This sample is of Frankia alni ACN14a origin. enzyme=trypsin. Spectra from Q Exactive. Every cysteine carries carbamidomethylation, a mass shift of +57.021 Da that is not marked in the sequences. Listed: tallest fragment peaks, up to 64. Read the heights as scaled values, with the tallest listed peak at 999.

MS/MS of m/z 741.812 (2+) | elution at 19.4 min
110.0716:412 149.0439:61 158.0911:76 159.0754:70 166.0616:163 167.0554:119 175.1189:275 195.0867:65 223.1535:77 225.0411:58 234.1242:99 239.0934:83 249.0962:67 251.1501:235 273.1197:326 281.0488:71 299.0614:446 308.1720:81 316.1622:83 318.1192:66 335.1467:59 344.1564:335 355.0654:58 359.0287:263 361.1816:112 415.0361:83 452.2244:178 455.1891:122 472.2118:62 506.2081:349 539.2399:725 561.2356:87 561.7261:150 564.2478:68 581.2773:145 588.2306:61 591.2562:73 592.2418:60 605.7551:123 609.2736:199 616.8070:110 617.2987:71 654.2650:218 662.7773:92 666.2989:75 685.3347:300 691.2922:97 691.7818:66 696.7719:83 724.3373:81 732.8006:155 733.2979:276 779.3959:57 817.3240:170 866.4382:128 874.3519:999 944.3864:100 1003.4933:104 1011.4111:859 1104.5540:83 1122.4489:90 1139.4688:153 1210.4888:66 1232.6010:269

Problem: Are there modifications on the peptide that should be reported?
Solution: None to report.

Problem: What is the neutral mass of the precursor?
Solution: 1481.609 Da, where the mass equals 2 times (m/z − 1.00728).

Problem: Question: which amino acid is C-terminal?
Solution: R, arginine.

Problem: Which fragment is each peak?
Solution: {"y1 +R": 175.1189, "y2 +C": 335.1467, "y4 +GF": 539.2399, "y5 +D": 654.2650, "y6 +Y": 817.3240, "y7 +G": 874.3519, "y8 +H": 1011.4111, "y8++": 506.2081, "y9 +Q": 1139.4688, "y10++ +A": 605.7551, "y11++ +N": 662.7773, "y12++ +G": 691.2922, "b2 +TG": 159.0754, "b3 +N": 273.1197, "b4 +A": 344.1564, "b5 +Q": 472.2118, "b6 +H": 609.2736, "b7 +G": 666.2989, "b9 +YD": 944.3864, "y1-NH3": 158.0911, "y2-NH3": 318.1192, "y9-NH3": 1122.4489, "y9-H2O++": 561.2356, "y9-NH3++": 561.7261, "b5-NH3": 455.1891, "b6-NH3": 592.2418, "a4": 316.1622, "a6": 581.2773, "p-H2O++": 732.8006, "p-NH3++": 733.2979, "internal HG": 195.0867, "immonium H": 110.0716}

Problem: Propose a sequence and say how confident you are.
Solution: TGNAQHGYDGFCR (99%)
Further peaks fit a co-eluting peptide: IHGATHSLVDYNR (2+), giving b2 251.1501, b3 308.1720, y3 452.2244, y7 866.4382, y8 1003.4933, y11 1232.6010